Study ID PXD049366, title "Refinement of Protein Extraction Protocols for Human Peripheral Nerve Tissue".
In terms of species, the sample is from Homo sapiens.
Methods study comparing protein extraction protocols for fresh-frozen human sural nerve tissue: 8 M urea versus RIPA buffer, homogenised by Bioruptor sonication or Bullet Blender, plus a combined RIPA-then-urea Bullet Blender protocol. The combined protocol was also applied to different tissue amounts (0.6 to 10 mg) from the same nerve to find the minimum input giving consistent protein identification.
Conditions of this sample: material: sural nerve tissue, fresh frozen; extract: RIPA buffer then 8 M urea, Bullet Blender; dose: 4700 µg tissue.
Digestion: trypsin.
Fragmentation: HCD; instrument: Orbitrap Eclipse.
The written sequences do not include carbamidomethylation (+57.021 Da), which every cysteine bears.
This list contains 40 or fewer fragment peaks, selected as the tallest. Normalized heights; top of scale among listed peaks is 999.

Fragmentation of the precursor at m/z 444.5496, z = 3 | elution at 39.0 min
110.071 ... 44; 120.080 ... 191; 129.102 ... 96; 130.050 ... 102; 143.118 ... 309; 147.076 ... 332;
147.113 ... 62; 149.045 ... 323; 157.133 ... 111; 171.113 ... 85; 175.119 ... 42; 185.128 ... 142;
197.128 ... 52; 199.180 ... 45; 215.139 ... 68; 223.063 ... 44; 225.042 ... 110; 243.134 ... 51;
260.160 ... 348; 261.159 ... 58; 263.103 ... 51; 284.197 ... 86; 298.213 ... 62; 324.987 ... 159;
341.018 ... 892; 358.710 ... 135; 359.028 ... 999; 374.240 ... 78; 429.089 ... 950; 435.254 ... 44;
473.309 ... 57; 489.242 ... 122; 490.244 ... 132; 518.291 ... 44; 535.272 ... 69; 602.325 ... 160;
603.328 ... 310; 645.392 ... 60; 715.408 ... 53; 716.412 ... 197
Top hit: not identified
Observed mass: 1330.627 Da